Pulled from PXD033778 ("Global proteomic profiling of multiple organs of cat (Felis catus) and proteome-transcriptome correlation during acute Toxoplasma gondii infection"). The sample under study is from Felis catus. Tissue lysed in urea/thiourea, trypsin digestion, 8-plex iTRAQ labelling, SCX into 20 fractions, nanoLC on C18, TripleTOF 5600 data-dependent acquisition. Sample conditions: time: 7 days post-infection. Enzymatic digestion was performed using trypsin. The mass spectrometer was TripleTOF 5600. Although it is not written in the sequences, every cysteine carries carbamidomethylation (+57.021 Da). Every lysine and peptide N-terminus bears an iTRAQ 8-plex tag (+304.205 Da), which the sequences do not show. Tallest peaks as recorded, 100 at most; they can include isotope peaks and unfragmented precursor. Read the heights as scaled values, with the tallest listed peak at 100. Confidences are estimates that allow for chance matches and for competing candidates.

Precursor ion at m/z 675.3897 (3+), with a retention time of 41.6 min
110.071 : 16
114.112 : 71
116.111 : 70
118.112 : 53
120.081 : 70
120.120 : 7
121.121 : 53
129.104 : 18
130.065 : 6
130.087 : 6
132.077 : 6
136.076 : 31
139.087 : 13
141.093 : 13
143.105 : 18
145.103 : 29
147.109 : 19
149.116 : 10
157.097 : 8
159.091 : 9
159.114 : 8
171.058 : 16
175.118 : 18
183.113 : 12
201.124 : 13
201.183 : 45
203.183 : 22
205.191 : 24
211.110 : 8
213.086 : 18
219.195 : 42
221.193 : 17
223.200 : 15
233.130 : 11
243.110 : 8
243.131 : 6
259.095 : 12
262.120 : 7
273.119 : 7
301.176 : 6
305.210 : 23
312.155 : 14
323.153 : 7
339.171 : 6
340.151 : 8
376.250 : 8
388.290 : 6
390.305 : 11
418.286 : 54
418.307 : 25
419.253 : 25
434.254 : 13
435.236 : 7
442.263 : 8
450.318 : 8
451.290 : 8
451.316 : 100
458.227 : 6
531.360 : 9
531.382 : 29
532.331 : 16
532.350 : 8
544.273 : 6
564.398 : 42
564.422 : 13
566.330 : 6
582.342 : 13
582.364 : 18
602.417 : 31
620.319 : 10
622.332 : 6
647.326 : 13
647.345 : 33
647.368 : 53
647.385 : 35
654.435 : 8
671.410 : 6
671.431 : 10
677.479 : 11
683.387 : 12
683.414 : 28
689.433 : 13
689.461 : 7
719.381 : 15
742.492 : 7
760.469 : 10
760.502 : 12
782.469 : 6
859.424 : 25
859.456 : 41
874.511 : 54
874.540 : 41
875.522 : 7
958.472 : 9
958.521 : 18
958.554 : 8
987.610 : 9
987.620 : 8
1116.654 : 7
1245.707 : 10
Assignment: NLDPDVFNQIIK
Confidence: high, 99%
Competing matches: nothing close
Mods: only the fixed ones; Molecular formula: C78[13C]14H150N22[15N]2O26; Theoretical neutral mass: 2023.1563 Da; Precursor mass error: -4.5 ppm; Share of listed intensity explained: 31%; Cleavages seen: 8 of 11; Protein match: RNA polymerase II-associated protein 3 (RPAP3, A0ABI8AE42); Measured neutral mass: 2023.147 Da; Order taken from the database: P4-D5, F7-Q9
Ion assignments: y1 at 451.316 | y2 at 564.398 | y3 at 677.479 | b1 at 419.253 | b2 at 532.331 | b3 at 647.368 | b5 at 859.456 | b6 at 958.521 | whole tag at 305.210 | tag reporter at 114.112 | tag reporter at 116.111 | tag reporter at 118.112 | tag reporter at 120.120 | tag reporter at 121.121